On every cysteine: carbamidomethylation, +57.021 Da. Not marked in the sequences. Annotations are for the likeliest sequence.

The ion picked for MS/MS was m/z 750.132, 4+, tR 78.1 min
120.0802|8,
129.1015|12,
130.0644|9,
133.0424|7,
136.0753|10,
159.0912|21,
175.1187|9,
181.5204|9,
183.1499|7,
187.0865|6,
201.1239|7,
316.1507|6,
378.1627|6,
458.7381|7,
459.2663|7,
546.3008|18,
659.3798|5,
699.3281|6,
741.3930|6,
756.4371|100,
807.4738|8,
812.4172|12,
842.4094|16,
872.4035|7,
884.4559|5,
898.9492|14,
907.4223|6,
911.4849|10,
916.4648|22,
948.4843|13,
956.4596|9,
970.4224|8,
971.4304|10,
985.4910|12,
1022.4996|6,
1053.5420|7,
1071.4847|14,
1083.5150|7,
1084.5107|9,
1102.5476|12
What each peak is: imm C(cam) at 133.0424, imm W at 159.0912, y1 at 175.1187, int. LS at 201.1239, y8 2+ at 458.7381, y4 at 459.2663, y5 at 546.3008, y6 at 659.3798, int. PSKQEE at 699.3281, y7 at 756.4371, b15 2+ at 842.4094, b8 at 872.4035, b16 2+ at 898.9492, y8 at 916.4648, b17 2+ at 948.4843, b9 at 985.4910, y9 at 1102.5476
Best hit: EKAEVADELPSKQEEIVWCPLSGVQR (prob. 90%)
Modified residues: only the fixed ones
Elemental formula: C130H209N35O44S
Calculated monoisotopic mass: 2996.4913 Da
Matched intensity: 60%
Bonds covered: 11 of 25
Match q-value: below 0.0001
From protein: SWI2/SNF2 Brahma-like putative (TGME49_278440, S8GAJ1)
Position in protein: 1504-1529
Order taken from the database: E1-E8, P10-E15, G23-Q25

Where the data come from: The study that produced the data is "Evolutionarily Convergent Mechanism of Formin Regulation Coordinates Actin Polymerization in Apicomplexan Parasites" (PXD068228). Sample organism: Toxoplasma gondii ME49. Conditions of this sample: strain: ME49; extract: in-gel tryptic digest. Digestion was done with trypsin. Tandem mass spectra were obtained on Orbitrap Eclipse.